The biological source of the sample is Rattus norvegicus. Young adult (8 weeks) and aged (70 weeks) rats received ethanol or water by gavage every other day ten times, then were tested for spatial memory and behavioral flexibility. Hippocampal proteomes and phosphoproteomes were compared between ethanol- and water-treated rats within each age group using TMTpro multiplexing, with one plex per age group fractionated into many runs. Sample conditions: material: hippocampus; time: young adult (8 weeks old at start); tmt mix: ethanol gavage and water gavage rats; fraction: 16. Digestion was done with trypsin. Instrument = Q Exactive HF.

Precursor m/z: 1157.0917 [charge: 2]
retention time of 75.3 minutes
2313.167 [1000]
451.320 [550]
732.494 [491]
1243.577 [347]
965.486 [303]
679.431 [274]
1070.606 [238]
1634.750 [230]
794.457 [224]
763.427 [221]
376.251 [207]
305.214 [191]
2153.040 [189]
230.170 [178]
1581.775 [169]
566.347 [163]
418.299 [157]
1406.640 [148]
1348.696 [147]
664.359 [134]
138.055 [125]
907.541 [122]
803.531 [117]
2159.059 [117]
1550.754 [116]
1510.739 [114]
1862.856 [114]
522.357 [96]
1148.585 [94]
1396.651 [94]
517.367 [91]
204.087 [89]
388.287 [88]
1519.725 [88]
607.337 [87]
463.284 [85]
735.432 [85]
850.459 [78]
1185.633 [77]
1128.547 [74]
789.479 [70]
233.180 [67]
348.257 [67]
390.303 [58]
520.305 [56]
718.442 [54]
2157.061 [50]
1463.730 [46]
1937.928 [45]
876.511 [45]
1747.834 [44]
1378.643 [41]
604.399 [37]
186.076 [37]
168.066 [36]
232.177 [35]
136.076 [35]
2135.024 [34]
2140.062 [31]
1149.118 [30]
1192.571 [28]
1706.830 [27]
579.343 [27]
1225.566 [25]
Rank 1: (tmtpro)-ASGSGVSDYDYLDLDK(tmtpro)
Conf.: 99%
Precursor mass error: +0.8 ppm | Precursor neutral mass: 2312.169 Da | Order taken from the database: none
Assigned peaks:
2313.167 [1000] "prec"
451.320 [550] "y1"
732.494 [491] "unknown"
1243.577 [347] "b10"
965.486 [303] "b8"
679.431 [274] "y3"
1070.606 [238] "y6"
1634.750 [230] "b13"
794.457 [224] "y4"
763.427 [221] "b6"
376.251 [207] "b1"
305.214 [191] "cleaved tag"
2153.040 [189] "unknown"
230.170 [178] "unknown"
1581.775 [169] "unknown"
566.347 [163] "y2"
418.299 [157] "unknown"
1406.640 [148] "b11"
1348.696 [147] "y8"
664.359 [134] "b5"
138.055 [125] "unknown"
907.541 [122] "y5"
803.531 [117] "unknown"
2159.059 [117] "unknown"
1550.754 [116] "y10"
1510.739 [114] "unknown"
1862.856 [114] "b15"
522.357 [96] "unknown"
1148.585 [94] "prec-NH3(2+)"
1396.651 [94] "unknown"
517.367 [91] "unknown"
204.087 [89] "unknown"
388.287 [88] "unknown"
1519.725 [88] "b12"
607.337 [87] "b4"
463.284 [85] "b2"
735.432 [85] "a6"
850.459 [78] "b7"
1185.633 [77] "y7"
1128.547 [74] "b9"
789.479 [70] "unknown"
233.180 [67] "unknown"
348.257 [67] "a1"
390.303 [58] "unknown"
520.305 [56] "b3"
718.442 [54] "unknown"
2157.061 [50] "unknown"
1463.730 [46] "y9"
1937.928 [45] "y15"
876.511 [45] "unknown"
1747.834 [44] "b14"
1378.643 [41] "a11"
604.399 [37] "unknown"
186.076 [37] "unknown"
168.066 [36] "unknown"
232.177 [35] "unknown"
136.076 [35] "imm(Y)"
2135.024 [34] "unknown"
2140.062 [31] "unknown"
1149.118 [30] "unknown"
1192.571 [28] "unknown"
1706.830 [27] "y12"
579.343 [27] "a4"
1225.566 [25] "b10-H2O"